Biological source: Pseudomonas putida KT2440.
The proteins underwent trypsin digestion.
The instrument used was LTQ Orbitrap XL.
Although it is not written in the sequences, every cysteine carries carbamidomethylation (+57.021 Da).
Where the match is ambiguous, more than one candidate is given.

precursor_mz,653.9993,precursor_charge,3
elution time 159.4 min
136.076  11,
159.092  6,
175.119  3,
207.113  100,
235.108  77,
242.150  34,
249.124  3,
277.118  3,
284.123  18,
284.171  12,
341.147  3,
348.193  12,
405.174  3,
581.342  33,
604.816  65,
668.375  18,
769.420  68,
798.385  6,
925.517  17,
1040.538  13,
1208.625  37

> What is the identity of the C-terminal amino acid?
Lysine (K)

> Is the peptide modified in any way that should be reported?
Nope.

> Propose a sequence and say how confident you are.
SFLQFEPADGVTSPSLHK - secure

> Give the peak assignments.
* 207.113 = a2+
* 235.108 = b2+
* 769.420 = y7+
* 604.816 = y12++
* 1208.625 = y12+
* 242.150 = internal LQ
* 581.342 = y5+
* 668.375 = y6+
* 284.123 = internal PAD
* 925.517 = y9+
* 1040.538 = y10+
* 284.171 = y2+
* 348.193 = b3+
* 798.385 = y15-NH3++
* 249.124 = internal FE-CO
* 341.147 = internal PADG
* 405.174 = internal QFE
* 277.118 = internal FE

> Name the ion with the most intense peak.
m/z 207.113 is identified as a2+, representing the first 2 residues (SF), charge 1+, minus CO.

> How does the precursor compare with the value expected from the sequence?
Calc. m/z 653.9985, error +1.2 ppm.